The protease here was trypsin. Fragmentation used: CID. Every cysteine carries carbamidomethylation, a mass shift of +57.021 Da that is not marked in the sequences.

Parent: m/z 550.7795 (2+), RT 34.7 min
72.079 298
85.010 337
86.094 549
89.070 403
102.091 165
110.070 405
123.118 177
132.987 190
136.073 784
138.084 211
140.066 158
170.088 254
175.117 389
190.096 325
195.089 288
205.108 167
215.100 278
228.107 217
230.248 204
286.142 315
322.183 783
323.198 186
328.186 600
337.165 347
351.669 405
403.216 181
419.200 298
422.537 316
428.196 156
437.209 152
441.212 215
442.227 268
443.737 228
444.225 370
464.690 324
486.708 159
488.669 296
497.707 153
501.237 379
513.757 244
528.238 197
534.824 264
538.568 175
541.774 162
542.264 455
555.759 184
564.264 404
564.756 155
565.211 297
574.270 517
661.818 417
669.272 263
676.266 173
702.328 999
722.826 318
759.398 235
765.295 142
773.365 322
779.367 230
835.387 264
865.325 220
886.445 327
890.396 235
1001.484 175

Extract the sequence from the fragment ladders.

Taking the precursor at m/z 550.7795 with its charge of 2+, we get a neutral mass of 1099.544 Da.

y ions read from the C-terminal end; the starting point is water plus a proton (19.018):
y1 175.117: +156.099 = R
y2 322.183: +147.066 = F
y3 437.209: +115.026 = D
y4 574.270: +137.061 = H
y5 702.328: +128.058 = Q
y6 773.365: +71.037 = A
y7 886.445: +113.080 = L/I
y8 1001.484: +115.039 = D
MH+ minus the last y ion: 99.07 = V

b series read N-terminus first; origin at a proton (1.007):
b2 215.100: +214.093 = a gap (could be D + V, in either order)
b3 328.186: +113.086 = L/I
b 779.367: +451.181 = a stretch of undetermined residues
Mass difference, last b ion to MH+ minus H2O: 303.17 = a gap (could be F + R, in either order)

Sequence matched: VDLAQHDFR (theoretical mass 1099.541 Da). The steps do not tell L from I, so the letters chosen there are not shown by the ladders.

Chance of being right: 99%
Peaks accounted for: [(72.079, "imm V"), (86.094, "imm L/I"), (110.070, "imm H"), (175.117, "y(1)"), (215.100, "b(2)"), (322.183, "y(2)"), (328.186, "b(3)"), (351.669, "y(5)(2+)"), (419.200, "y(3)-H2O"), (437.209, "y(3)"), (443.737, "y(7)(2+)"), (501.237, "y(8)(2+)"), (541.774, "prec-H2O(2+)"), (542.264, "prec-NH3(2+)"), (574.270, "y(4)"), (702.328, "y(5)"), (773.365, "y(6)"), (779.367, "b(7)"), (886.445, "y(7)"), (1001.484, "y(8)")]